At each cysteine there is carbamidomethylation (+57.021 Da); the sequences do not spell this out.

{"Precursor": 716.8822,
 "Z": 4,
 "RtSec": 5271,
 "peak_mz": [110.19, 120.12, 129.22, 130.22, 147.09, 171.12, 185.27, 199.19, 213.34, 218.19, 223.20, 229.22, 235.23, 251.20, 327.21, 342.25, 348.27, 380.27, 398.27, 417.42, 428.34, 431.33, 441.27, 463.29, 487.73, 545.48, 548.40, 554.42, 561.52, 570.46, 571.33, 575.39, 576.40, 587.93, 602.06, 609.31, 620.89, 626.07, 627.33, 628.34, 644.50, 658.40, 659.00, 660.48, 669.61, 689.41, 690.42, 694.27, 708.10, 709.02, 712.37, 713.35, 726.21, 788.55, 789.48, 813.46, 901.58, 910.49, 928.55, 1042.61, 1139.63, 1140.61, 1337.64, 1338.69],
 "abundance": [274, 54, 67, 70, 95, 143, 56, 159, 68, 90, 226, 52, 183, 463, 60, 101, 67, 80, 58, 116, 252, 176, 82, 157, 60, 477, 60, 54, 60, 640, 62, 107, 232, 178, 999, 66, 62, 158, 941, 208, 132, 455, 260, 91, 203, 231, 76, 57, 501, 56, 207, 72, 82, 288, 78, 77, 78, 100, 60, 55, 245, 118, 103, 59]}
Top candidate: HLFNDPHIDLIVIPTPNDTHFPLAK 99%
Theoretical neutral mass: 2863.5021 Da; Explained intensity: 70%; Backbone bonds with an ion: 20 of 24; Measured neutral mass: 2863.500 Da; Residues the ladder does not order: H1-L2, N4-D5, P6-H7, P22-L23
Peak assignments:
b10++	602.06
b5	627.33
y10++	570.46
b12++	708.10
b9++	545.48
b2	251.20
b11++	658.40
y4	428.34
y10	1139.63
b15+++	576.40
a2	223.20
b5 M+1	628.34
y6	712.37
y12++	669.61
b7++	431.33
y10 M+1	1140.61
y5	575.39
y12	1337.64
y8-H2O	910.49
y1	147.09
y12-H2O++	660.48
y2	218.19
y13++	726.21
b3-H2O	380.27
y7	813.46
y6 M+1	713.35
y1-NH3	130.22
y1-H2O	129.22
b5-H2O	609.31
y11++	620.89
b8++	487.73
y8	928.55
y12 M+1	1338.69
b3	398.27
y9	1042.61
imm F	120.12

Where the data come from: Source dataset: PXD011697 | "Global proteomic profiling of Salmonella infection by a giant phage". Experimental condition: organism: Salmonella enterica serovar Typhimurium; material: cells; medium: M9CA medium with glucose. Protease for the digest: trypsin. Acquisition was done on Orbitrap Fusion Lumos. Fragment m/z values are accurate only to about 0.5.